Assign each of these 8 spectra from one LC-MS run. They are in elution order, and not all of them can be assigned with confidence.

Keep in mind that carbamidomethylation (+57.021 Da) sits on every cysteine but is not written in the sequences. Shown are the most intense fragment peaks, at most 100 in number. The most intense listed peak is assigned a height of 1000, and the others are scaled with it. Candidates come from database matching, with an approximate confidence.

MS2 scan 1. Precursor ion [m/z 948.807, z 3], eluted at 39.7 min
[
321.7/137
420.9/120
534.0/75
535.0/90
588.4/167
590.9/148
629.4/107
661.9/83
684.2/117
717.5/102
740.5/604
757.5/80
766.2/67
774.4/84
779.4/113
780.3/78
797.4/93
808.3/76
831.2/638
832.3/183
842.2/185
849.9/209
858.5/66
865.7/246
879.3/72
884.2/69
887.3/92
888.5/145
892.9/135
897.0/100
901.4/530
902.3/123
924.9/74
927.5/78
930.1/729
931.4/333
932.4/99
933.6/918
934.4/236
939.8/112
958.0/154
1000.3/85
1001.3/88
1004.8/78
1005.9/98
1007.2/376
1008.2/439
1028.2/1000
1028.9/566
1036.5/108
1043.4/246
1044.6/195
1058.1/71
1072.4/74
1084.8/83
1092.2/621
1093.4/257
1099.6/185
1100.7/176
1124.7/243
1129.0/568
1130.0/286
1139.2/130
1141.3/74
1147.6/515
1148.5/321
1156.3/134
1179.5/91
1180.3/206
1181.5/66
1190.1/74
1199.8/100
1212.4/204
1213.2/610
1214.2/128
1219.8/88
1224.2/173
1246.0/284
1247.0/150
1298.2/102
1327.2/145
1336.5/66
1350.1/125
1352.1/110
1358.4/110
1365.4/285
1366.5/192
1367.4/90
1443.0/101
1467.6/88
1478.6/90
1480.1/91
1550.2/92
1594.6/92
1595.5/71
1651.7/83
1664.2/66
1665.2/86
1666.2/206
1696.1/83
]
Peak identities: 831.2 is y7; 930.1 is y8 +V; 1043.4 is y9 +L; 1180.3 is y10 +H; 590.9 is y10(2+); 740.5 is y13(2+) +LGE; 1594.6 is y14 +D; 1028.2 is y18(2+); 1092.2 is y19(2+) +K; 1156.3 is y20(2+) +Q; 1212.4 is y21(2+) +L; 321.7 is b3 +SYA; 420.9 is b4 +V; 534.0 is b5 +L; 887.3 is b8 +QKP; 1365.4 is b12; 1478.6 is b13 +L; 901.4 is b16(2+) +GEH; 958.0 is b17(2+) +L; 1007.2 is b18(2+) +V; 1129.0 is b21(2+) +GAD; 832.3 is y7 M+1; 1044.6 is y9 M+1; 1181.5 is y10 M+1; 1595.5 is y14 M+1
Hits:
  SYAVLQKPYVTDLGEHLVGADYS[+27.9949]YK, strong
Modified residues: formylation on S23 | Intensity explained: 39% | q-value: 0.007 | From protein: Oligopeptide transport system substrate-binding protein (C8U37_10833, A0A2T5IKW5)

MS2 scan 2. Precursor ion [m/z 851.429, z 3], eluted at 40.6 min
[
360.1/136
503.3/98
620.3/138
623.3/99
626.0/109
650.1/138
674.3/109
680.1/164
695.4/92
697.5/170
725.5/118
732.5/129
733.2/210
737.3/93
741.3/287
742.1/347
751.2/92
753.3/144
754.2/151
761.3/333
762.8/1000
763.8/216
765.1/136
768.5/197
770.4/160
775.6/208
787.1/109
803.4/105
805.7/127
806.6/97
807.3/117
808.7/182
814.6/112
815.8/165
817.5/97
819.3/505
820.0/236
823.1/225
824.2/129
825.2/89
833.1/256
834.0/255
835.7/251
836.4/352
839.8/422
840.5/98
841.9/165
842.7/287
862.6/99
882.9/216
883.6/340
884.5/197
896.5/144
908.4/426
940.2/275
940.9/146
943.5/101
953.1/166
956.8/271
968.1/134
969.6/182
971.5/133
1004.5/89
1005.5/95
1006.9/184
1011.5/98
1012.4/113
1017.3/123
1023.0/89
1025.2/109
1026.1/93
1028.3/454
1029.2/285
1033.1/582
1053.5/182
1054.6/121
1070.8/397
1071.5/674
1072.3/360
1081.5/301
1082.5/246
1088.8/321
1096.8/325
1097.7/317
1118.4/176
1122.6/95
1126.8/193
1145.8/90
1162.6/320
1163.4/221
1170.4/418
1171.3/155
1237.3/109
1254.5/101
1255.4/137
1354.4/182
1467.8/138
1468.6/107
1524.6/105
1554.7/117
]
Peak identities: 503.3 is y4; 761.3 is y6 +EE; 908.4 is y7 +F; 1071.5 is y8 +Y; 1170.4 is y9 +V; 650.1 is y10(2+) +K; 1524.6 is y12 +PE; 762.8 is y12(2+); 819.3 is y13(2+) +L; 883.6 is y14(2+) +K; 940.2 is y15(2+) +I; 1033.1 is y16(2+) +W; 1096.8 is y17(2+) +Q; 1162.6 is y18(2+) +M; 360.1 is b3 +NNM; 674.3 is b5 +QW; 1028.3 is b8 +IKL; 1254.5 is b10 +PE; 741.3 is b12(2+) +KV; 823.1 is b13(2+) +Y; 896.5 is b14(2+) +F; 1029.2 is b8 M+1; 1171.3 is y9 M+1
Hits:
  NNMQWIKLPEKVYFEENS[+27.9949]VR, strong
Modified residues: formylation on S18 | Intensity explained: 36% | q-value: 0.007 | From protein: Aldehyde-alcohol dehydrogenase (C8U37_1337, A0A2T5I843)

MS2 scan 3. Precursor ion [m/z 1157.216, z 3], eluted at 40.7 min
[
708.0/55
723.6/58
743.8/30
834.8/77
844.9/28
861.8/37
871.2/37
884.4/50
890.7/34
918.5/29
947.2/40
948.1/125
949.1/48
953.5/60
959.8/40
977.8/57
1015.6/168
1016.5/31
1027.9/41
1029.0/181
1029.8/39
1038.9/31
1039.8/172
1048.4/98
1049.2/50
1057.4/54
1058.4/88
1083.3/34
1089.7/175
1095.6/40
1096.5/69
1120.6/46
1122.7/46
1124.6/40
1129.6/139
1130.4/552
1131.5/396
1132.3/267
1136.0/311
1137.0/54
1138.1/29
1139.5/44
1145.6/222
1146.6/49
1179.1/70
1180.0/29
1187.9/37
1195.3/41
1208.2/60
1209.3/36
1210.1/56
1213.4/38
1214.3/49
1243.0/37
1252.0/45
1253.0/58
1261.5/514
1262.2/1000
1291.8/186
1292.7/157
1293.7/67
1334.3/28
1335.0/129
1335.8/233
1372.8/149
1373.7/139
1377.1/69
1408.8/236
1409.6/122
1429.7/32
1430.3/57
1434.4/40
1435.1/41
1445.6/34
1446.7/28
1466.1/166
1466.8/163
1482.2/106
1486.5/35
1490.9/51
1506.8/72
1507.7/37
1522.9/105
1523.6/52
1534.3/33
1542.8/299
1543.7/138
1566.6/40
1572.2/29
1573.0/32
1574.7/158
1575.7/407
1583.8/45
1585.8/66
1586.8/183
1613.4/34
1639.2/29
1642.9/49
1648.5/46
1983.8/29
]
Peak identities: 1429.7 is y13; 1585.8 is y15 +VG; 918.5 is y17(2+) +LH; 947.2 is y18(2+) +G; 1039.8 is y20(2+) +GQ; 1083.3 is y21(2+) +S; 1261.5 is y24(2+) +PYP; 1335.0 is y25(2+) +F; 1408.8 is y26(2+) +M[+15.9949]; 1466.1 is y27(2+) +D; 1522.9 is y28(2+) +L; 1015.6 is y28(3+); 1572.2 is y29(2+) +V; 1089.7 is b19(2+); 1506.8 is b27(2+); 1048.4 is y10-18 or y29(3+)
Hits:
  YYVLDM[+15.9949]FPYPSGQGLHVGHPEGYTATDIVAR, very strong
Modified residues: oxidation on M6 | Intensity explained: 20% | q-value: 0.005 | From protein: Leucine--tRNA ligase (leuS, A0A2T5IKM5)

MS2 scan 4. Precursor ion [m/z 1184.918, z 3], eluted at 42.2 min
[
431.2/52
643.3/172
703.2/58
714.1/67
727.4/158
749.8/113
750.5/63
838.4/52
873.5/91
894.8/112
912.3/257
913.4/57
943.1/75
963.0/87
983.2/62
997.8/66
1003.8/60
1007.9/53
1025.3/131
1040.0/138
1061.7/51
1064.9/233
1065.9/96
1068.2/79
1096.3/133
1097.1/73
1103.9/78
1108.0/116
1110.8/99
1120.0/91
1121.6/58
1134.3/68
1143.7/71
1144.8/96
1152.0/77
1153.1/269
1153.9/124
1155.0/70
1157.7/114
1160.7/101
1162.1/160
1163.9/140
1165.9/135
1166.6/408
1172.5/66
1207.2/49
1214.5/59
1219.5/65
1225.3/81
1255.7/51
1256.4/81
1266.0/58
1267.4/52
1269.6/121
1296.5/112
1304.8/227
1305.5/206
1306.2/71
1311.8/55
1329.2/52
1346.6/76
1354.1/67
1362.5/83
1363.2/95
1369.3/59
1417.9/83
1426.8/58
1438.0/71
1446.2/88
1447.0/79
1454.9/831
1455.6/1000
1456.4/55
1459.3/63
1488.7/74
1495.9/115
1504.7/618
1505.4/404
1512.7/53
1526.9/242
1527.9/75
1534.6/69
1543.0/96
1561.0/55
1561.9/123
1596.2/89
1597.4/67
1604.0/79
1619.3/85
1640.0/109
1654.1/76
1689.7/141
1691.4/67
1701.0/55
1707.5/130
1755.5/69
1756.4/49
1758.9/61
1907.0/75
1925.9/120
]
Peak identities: 727.4 is y7; 912.3 is y9 +GQ; 1025.3 is y10 +I; 1096.3 is y11 +A; 1225.3 is y12 +E; 1296.5 is y13 +A; 714.1 is y14(2+) +M; 1040.0 is y20(2+); 1103.9 is y21(2+) +K; 1160.7 is y22(2+) +L; 1269.6 is y24(2+) +FA; 1304.8 is y25(2+) +A; 1362.5 is y26(2+) +D; 1426.8 is y27(2+) +Q; 1454.9 is y28(2+) +G; 1504.7 is y29(2+) +V; 1064.9 is y31(3+) +AI; 1108.0 is y32(3+) +E; 643.3 is b6; 943.1 is b9 +GQD; 1707.5 is b16; 1163.9 is b22(2+); 1534.6 is b30(2+); 1446.2 is y28-18(2+); 1120.0 is b21-17(2+) or b21-18(2+); 1689.7 is b16-18 or b33(2+); 913.4 is y9 M+1; 1097.1 is y11 M+1
Hits:
  TEEAIVGQDAFALKAYSNTDMAEAIGQSVGHTAR isolated at M+1, moderate
  TEEAIVGQ[+0.9840]DAFALKAYSNTDMAEAIGQSVGHTAR, very weak
Either deamidation, or the instrument picked a heavier isotope.
From protein: Pyruvate kinase (C8U37_10753, A0A2T5ILI6)

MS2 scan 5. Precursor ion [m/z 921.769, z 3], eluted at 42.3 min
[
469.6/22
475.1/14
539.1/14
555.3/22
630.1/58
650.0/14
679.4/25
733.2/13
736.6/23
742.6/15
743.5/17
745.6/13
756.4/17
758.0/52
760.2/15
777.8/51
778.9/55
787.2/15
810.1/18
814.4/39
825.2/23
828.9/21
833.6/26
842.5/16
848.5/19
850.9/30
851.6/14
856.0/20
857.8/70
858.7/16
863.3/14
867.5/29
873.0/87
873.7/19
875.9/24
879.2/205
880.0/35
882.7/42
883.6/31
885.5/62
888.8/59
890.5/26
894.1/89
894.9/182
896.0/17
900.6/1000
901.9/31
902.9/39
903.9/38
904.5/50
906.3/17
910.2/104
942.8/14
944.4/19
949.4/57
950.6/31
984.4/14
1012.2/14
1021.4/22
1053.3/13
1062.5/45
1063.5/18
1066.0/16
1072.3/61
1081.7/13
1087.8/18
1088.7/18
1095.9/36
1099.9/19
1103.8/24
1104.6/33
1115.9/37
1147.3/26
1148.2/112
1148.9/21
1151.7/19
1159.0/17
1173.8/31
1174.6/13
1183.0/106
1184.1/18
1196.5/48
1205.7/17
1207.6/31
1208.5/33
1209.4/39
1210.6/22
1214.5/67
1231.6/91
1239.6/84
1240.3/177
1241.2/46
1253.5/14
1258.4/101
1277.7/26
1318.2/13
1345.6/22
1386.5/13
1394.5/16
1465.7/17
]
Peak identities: 555.3 is y5; 1062.5 is y10; 1183.0 is y23(2+); 777.8 is b15(2+); 873.0 is y25(3+) or b25(3+); 1240.3 is y24(2+) or b24(2+); 1063.5 is y10 M+1
Hits:
  M[+15.9949]HNASTM[+31.9898]AGMAFANAFLGISHSIAHK, weak
  M[+15.9949]HNASTMAGM[+31.9898]AFANAFLGISHSIAHK, weak
The doubt is over which residue is modified.
From protein: Aldehyde-alcohol dehydrogenase (C8U37_1337, A0A2T5I843)

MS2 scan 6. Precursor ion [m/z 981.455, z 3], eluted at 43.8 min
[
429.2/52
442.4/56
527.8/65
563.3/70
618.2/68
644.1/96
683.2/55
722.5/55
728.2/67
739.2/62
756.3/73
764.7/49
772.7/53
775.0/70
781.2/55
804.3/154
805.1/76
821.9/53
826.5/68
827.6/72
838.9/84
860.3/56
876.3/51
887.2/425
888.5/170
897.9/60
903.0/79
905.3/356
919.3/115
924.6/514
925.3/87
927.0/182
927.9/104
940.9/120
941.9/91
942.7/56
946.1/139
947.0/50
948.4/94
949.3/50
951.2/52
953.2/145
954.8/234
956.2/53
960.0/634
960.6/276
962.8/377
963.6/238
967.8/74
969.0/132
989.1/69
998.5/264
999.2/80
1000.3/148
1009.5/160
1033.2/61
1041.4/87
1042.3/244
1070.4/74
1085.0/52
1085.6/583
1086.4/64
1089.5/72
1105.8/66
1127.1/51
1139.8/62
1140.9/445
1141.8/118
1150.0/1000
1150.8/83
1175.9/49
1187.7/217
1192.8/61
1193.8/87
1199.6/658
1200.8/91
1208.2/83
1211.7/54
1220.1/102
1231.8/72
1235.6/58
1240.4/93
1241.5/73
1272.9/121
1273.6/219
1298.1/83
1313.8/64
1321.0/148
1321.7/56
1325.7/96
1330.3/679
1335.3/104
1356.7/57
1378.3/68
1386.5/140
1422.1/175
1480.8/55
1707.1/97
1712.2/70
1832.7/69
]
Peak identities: 739.2 is y13(2+); 962.8 is y17(2+); 998.5 is y18(2+) +A; 1085.6 is y20(2+) +SS; 1150.0 is y21(2+) +E; 1199.6 is y22(2+) +V; 1272.9 is y23(2+) +M[+15.9949]; 887.2 is y24(3+) +N; 1386.5 is y25(2+) +I; 1422.1 is y26(2+) +A; 1089.5 is b11; 1070.4 is b20(2+); 756.3 is b7-17; 1042.3 is y19(2+) or b19(2+); 1330.3 is y24(2+) or b25(2+)
Hits:
  VAINM[+15.9949]VESSAAM[+31.9898]VNEEDMLGALMFGHK, very weak

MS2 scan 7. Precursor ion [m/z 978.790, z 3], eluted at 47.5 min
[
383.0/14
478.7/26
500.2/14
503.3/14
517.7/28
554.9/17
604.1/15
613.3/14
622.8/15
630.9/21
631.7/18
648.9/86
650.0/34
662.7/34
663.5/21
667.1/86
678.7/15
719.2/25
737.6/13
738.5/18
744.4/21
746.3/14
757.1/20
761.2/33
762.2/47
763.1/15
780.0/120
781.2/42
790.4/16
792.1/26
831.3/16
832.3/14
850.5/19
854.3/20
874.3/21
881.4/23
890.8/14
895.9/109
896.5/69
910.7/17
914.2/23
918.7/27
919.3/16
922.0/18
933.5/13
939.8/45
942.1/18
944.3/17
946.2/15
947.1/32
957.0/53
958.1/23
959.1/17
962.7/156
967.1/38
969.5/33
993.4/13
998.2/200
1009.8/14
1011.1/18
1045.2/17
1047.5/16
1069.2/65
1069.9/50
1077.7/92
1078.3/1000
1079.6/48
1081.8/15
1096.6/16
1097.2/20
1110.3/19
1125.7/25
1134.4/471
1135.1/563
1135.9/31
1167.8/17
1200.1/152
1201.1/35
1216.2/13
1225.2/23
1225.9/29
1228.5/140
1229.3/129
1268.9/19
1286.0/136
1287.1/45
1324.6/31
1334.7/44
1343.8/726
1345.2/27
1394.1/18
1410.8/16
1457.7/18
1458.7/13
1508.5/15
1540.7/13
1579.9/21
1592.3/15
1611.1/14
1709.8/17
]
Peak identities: 1324.6 is y11; 662.7 is y11(2+); 918.7 is y16(2+); 962.7 is y17(2+) +S; 998.2 is y18(2+) +A; 1078.3 is y19(2+) +C; 1134.4 is y20(2+) +I; 1200.1 is y21(2+) +M; 1228.5 is y22(2+) +G; 1286.0 is y23(2+) +N[+0.9840]; 1343.8 is y24(2+) +D; 895.9 is y24(3+); 667.1 is b6; 780.0 is b7 +I; 648.9 is b6-18; 762.2 is b7-18; 763.1 is b7-18 M+1
Hits:
  TFDN[+0.9840]GMICASEQAAIVDSEIYDEVKK, very strong
Modified residues: deamidation on N4 | Intensity explained: 57% | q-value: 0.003 | From protein: Aldehyde-alcohol dehydrogenase (C8U37_1337, A0A2T5I843)

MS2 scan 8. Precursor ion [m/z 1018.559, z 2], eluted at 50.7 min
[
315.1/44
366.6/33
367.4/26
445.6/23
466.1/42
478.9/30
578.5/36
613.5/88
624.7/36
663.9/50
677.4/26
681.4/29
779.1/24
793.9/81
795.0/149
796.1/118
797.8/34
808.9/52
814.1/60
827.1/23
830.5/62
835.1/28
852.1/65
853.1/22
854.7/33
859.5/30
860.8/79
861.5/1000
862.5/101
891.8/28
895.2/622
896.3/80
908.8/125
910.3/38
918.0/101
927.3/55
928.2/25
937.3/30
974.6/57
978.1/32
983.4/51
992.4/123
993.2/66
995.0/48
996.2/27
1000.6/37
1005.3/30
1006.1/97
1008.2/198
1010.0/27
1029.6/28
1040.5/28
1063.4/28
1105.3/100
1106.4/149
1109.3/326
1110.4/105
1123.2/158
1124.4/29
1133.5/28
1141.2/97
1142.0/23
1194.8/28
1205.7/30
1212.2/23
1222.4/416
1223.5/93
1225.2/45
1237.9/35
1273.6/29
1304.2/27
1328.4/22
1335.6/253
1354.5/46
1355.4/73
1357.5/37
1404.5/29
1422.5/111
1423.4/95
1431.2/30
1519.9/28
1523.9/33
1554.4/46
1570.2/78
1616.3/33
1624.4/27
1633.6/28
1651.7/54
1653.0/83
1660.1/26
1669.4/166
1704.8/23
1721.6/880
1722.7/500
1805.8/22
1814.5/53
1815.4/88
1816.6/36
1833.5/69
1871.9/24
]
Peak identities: 466.1 is y4; 895.2 is y8; 1008.2 is y9 +I; 1109.3 is y10 +T; 1222.4 is y11 +L; 1335.6 is y12 +I; 1422.5 is y13 +S; 1721.6 is y16 +PTT; 861.5 is y16(2+); 918.0 is y17(2+) +I; 814.1 is b8; 927.3 is b9 +L; 1141.2 is b11 +TI; 1357.5 is b13 +TS[+27.9949]; 1404.5 is y13-18; 908.8 is y17-18(2+); 910.3 is b9-17; 1651.7 is b16-18; 896.3 is y8 M+1; 928.2 is b9 M+1; 1110.4 is y10 M+1; 1223.5 is y11 M+1; 1423.4 is y13 M+1; 1722.7 is y16 M+1
Hits:
  NSIPTTSILTITS[+27.9949]NVVYGK, moderate
  NSIPTTSILTIT[+27.9949]SNVVYGK, very weak
The doubt is over which residue is modified.
From protein: Formate acetyltransferase (C8U37_10827, A0A2T5IKY9)

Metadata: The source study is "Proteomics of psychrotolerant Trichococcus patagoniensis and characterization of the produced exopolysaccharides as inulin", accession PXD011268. The sample comes from Trichococcus patagoniensis. Conditions of this sample: strain: DSM 18806T; material: cells; treatment: growth at 30 °C; extract: French press lysate, in-gel tryptic digest; fraction: gel slice a. Protease: trypsin. Note that the data were acquired on LTQ Orbitrap with CID fragmentation. Expect fragment mass errors of up to 0.5 m/z.